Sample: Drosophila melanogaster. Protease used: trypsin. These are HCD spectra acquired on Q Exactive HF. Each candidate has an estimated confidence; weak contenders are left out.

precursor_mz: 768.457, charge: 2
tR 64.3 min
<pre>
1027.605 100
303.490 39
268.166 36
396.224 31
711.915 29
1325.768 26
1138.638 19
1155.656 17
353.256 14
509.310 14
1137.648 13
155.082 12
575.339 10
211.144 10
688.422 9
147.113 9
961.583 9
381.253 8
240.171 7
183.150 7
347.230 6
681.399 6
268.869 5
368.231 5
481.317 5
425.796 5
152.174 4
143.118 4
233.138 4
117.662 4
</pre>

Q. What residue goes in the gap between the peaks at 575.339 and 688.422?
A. Gap 113.083: leucine or isoleucine (L/I), residue mass 113.084.

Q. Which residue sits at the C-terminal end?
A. K = lysine.

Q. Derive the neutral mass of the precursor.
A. That works out to 1534.899 Da: (m/z − 1.00728) × 2.

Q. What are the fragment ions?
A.
y1: 147.113
int(PG): 155.082
a2: 183.150
b2: 211.144
a3: 240.171
b3: 268.166
y3: 347.230
a4: 353.256
b4: 381.253
int(PGIQ): 396.224
a5: 481.317
b5: 509.310
y5: 575.339
y6: 688.422
y13^2+: 711.915
b9: 961.583
y9: 1027.605
y10-H2O: 1137.648
y10-NH3: 1138.638
y10: 1155.656
y12: 1325.768

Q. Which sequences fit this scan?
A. LPGIQPLEILDSIK
Estimated probability: 0.99

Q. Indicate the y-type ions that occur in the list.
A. y1, y3, y5, y6, y9, y10, y12 and y13.